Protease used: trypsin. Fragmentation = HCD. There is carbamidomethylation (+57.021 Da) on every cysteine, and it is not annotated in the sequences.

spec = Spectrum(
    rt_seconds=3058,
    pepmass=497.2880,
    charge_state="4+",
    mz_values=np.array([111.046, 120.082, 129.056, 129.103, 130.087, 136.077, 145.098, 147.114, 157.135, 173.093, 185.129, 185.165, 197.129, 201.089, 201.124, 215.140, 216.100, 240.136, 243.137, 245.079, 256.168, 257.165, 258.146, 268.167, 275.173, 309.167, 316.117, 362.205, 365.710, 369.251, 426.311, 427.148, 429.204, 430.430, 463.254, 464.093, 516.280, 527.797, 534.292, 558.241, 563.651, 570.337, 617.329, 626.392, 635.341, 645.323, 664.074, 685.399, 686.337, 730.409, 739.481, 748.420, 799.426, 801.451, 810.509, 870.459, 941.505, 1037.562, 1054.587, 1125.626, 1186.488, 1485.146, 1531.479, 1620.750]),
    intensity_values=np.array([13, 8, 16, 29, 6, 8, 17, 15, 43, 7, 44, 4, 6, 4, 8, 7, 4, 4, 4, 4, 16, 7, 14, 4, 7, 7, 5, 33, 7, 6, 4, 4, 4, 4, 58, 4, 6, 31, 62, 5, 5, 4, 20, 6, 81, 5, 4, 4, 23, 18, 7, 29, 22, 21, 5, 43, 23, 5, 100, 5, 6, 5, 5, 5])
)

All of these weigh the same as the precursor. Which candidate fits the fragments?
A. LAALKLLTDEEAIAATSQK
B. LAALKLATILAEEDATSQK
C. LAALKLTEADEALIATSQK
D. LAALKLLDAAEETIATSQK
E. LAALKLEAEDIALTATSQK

E (LAALKLEAEDIALTATSQK). How many b and y ions match? 8 for A, 8 for B, 8 for C, 9 for D and 14 for E.

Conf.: 0.99
Marked peaks: 129.103 (y1-H2O) | 130.087 (y1-NH3) | 147.114 (y1) | 157.135 (a2) | 173.093 (y3-NH3^2+) | 185.129 (b2) | 197.129 (internal LT-H2O) | 201.089 (internal EA) | 215.140 (internal LT) | 216.100 (internal SQ) | 243.137 (internal LE) | 245.079 (internal ED) | 256.168 (b3) | 258.146 (y2-NH3) | 275.173 (y2) | 309.167 (y6-H2O^2+) | 316.117 (internal AED) | 362.205 (y3) | 365.710 (y7-H2O^2+) | 369.251 (b4) | 426.311 (internal ALKL) | 429.204 (internal AEDI) | 463.254 (y4) | 516.280 (y5-H2O) | 527.797 (b10^2+) | 534.292 (y5) | 617.329 (y6-H2O) | 635.341 (y6) | 730.409 (y7-H2O) | 739.481 (b7) | 748.420 (y7) | 801.451 (y8-H2O) | 810.509 (b8) | 1037.562 (b10-NH3) | 1054.587 (b10)